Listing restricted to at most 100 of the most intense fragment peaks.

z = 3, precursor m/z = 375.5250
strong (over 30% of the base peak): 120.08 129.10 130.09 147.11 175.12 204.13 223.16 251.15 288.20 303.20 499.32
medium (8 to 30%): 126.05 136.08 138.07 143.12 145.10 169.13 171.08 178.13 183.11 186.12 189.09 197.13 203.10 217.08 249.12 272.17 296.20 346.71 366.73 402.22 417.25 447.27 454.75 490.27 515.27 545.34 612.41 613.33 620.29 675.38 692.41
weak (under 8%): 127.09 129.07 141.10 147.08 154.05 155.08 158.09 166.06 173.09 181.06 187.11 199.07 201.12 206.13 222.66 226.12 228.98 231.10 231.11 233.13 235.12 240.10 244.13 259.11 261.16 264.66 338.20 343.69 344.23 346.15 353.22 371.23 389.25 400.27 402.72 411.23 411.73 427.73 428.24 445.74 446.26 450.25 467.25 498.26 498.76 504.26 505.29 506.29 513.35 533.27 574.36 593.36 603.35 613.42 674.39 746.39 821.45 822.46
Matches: {"ESSEFKEIR": 0.99}
Theoretical neutral mass: 1123.5510 Da | Error: +2.0 ppm | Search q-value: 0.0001 | Observed mass: 1123.553 Da | Residues the ladder does not order: none
What each peak is: 120.08 Imm-F; 158.09 y(1)-NH3; 175.12 y(1); 189.09 a(2); 199.07 b(2)-H2O; 217.08 b(2); 264.66 y(4)-NH3++; 288.20 y(2); 338.20 y(5)-NH3++; 346.15 b(6)-NH3++; 346.71 y(5)++; 411.23 y(6)++; 417.25 y(3); 445.74 y(7)-H2O++; 454.75 y(7)++; 498.26 y(8)++; 498.76 y(8)++ iso1; 545.34 y(4); 675.38 y(5)-NH3; 692.41 y(5); 821.45 y(6)

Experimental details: The sample: organism: Metallosphaera javensis; material: whole cells; treatment: none (host monoculture). The sample was digested using trypsin. Mass spectrometer: Orbitrap Exploris 480. Fragmentation method: HCD.